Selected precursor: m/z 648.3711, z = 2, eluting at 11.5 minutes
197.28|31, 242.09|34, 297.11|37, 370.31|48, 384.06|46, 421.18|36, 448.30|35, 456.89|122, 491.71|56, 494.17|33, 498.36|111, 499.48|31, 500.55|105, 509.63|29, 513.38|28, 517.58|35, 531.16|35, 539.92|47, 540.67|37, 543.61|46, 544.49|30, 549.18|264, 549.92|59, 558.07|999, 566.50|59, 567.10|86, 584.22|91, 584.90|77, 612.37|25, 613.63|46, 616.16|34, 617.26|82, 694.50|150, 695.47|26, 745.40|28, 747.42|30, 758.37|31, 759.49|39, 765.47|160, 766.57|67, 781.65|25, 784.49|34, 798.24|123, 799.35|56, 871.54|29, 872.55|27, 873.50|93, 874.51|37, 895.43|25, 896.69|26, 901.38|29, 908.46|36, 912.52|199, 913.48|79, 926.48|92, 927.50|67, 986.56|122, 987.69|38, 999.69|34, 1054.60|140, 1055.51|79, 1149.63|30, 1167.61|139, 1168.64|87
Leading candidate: KLKKPVAFSDY (confidence 99%)
Chemical formula: C62H98N14O16
Explained intensity: 65%
Assignments:
558.07: b(10)^2
912.52: b(8)
765.47: b(7)
694.50: b(6)
1054.60: y(9)
1167.61: y(10)
798.24: y(7)
456.89: b(8)^2
498.36: b(4)
500.55: b(9)^2
926.48: y(8)
584.22: y(5)-18 or y(10)^2
1168.64: y(10)+i
1055.51: y(9)+i
913.48: b(8)+i
766.57: b(7)+i
927.50: y(8)+i
799.35: y(7)+i
370.31: b(3)
384.06: y(3)
297.11: y(2)
908.46: y(8)-18
531.16: y(4)
242.09: b(2)
999.69: b(9)
499.48: b(4)+i
1149.63: y(10)-18
747.42: b(7)-18
695.47: b(6)+i

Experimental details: The specimen is from Homo sapiens. Sample details: material: plasma; extract: pull-down eluate, SDS-PAGE gel band, trypsin and chymotrypsin in-gel digest; fraction: gel spot 14. enzyme=chymotrypsin. Run on LTQ Orbitrap, fragmented with CID. MS2 resolution: low (0.5 m/z tolerance).